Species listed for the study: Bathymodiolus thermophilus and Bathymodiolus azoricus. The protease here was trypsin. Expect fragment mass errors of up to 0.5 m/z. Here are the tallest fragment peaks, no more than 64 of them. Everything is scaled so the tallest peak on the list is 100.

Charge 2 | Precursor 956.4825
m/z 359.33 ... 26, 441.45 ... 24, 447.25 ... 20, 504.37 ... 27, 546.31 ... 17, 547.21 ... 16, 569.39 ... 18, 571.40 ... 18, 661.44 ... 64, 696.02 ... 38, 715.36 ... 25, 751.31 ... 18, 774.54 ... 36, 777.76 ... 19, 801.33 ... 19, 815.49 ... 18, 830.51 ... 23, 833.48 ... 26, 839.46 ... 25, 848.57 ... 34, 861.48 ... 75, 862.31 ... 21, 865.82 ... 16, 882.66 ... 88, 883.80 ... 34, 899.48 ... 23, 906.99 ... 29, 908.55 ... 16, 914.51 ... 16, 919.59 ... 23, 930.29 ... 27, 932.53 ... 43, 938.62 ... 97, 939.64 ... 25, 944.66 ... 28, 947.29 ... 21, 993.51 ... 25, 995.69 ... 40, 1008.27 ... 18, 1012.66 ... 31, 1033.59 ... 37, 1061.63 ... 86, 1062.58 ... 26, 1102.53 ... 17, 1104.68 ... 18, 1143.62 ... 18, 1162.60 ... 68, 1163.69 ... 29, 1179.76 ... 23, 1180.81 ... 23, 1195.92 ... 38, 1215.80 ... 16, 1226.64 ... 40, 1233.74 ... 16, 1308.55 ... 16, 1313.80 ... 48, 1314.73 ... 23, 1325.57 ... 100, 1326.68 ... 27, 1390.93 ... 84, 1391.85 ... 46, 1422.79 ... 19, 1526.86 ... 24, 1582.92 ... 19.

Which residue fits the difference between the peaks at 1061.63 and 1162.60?
The step is 100.97; threonine (T) has residue mass 101.05 and matches it.

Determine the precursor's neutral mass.
The calculation (m/z − 1.00728) × 2 returns 1910.950 Da.

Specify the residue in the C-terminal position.
Lysine, symbol K.

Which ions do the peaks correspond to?
- y4, 447.25
- y5, 546.31
- y6, 661.44
- y7, 774.54
- y8, 861.48
- y10, 1061.63
- y11, 1162.60
- y12, 1325.57
- y15, 1582.92
- y16^2, 848.57
- b6-H2O, 569.39
- b8-H2O, 833.48
- b9-H2O, 932.53
- b10-H2O, 1033.59
- b12-H2O, 1233.74
- a4, 359.33
- y8 13C, 862.31
- y10 13C, 1062.58
- y11 13C, 1163.69
- y12 13C, 1326.68

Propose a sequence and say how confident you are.
TDLGSIYTVTSLDVENGK
Reliability: confident

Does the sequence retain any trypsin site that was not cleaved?
None were missed.

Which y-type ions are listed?
y4, y5, y6, y7, y8, y10, y11, y12, y15 and y16.